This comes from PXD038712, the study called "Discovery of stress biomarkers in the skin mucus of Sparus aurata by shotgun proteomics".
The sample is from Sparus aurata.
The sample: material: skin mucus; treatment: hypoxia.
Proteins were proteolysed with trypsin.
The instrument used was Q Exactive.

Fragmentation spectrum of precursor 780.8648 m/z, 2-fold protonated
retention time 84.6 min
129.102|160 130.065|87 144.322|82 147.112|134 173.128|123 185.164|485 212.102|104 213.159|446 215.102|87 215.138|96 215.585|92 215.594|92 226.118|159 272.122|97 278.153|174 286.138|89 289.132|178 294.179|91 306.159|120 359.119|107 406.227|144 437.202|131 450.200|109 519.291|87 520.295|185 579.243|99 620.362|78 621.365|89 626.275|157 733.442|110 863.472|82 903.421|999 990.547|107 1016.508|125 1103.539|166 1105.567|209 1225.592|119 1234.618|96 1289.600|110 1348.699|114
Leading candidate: GDVDASLPNIEGDMK
Conf.: secure
Modified residues: none; Chemical formula: C64H105N17O26S; Precursor error: +0.8 ppm; Explained intensity: 38%; Backbone bonds with an ion: 8 of 14; Species: Sparus aurata; Precursor neutral mass: 1559.715 Da
Fragment annotation:
- y1-H2O, 129.10
- y1, 147.11
- b3, 272.12
- y2, 278.15
- internal VDA, 286.14
- y4, 450.20
- y5, 579.24
- internal PNIEGD, 626.28
- y8, 903.42
- y9, 1016.51
- y10, 1103.54
- y12, 1289.60
Looks chimeric with: IVIEDEQLTLGTTK/2 at m/z 780.43, with b2 213.16, y4 406.23, y6 620.36, y7 733.44, y9 990.55, y10 1105.57, y11 1234.62